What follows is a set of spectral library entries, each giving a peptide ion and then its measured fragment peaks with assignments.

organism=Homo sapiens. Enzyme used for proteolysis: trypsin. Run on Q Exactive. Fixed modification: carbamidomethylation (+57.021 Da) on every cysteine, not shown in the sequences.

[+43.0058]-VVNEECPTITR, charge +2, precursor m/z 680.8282
143.082/43 b(1)
175.119/36 y(1)
197.129/17 TI-H2O internal
215.140/30 TI internal
242.151/21 b(2)
244.093/28 NE internal
254.150/11
276.166/31 y(2)
328.114/12
343.162/21 VNE internal
356.194/12 b(3)
365.182/50
391.195/35
427.189/13
442.155/20
460.163/20
464.245/15
504.277/33
510.230/21
587.353/449 y(5)
603.347/136
637.350/59
663.320/41
731.400/185
747.385/597 y(6)
831.379/83
842.447/84
859.464/480
876.423/628 y(7)
959.534/256
1005.466/524 y(8)
1102.492/194 y(9)-NH3
1117.597/377
1119.512/999 y(9)
1218.578/371 y(10)
How sure: probable

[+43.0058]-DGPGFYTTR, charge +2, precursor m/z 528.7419
155.082/19 GP internal
175.119/16 y(1)
212.103/11 GPG internal
259.140/11 y(2)-NH3
267.109/31
276.167/15 y(2)
295.104/50 b(3)-H2O
302.152/11 PGF internal
315.174/15
331.177/24
352.125/49 b(4)-H2O
377.215/72 y(3)
421.214/103 y(7)++
440.720/21 y(8)-H2O++
540.279/505 y(4)
551.359/12
687.345/363 y(5)
744.368/999 y(6)
841.420/114 y(7)
898.441/193 y(8)
How sure: probable

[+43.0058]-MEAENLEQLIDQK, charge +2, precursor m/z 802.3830
120.081/22
175.054/84 b(1)
201.088/25 EA internal
226.119/16
244.095/31 EN internal
258.111/35 EQ internal
258.145/78 y(2)-NH3
261.091/35
275.173/120 y(2)
276.102/32 a(2)
287.071/13
304.098/235 b(2)
311.172/10
315.132/30 AEN internal
330.131/16 EAE internal
332.128/21
333.190/17
341.149/12
353.183/32 LEQ-H2O internal
357.176/44 ENL internal
371.195/52 LEQ internal
373.175/30 y(3)-NH3
375.135/109 b(3)
390.199/298 y(3)
444.176/18 EAEN internal
461.172/14
469.203/46
485.234/17
503.285/240 y(4)
504.181/79 b(4)
539.246/50
557.258/39
598.326/61
600.324/138
616.369/231 y(5)
727.395/169 y(6)-NH3
731.307/304 b(6)
744.428/99 y(6)
873.470/416 y(7)
974.527/293
986.559/247 y(8)
1100.596/543 y(9)
1199.645/999
1300.684/335 y(11)
How sure: probable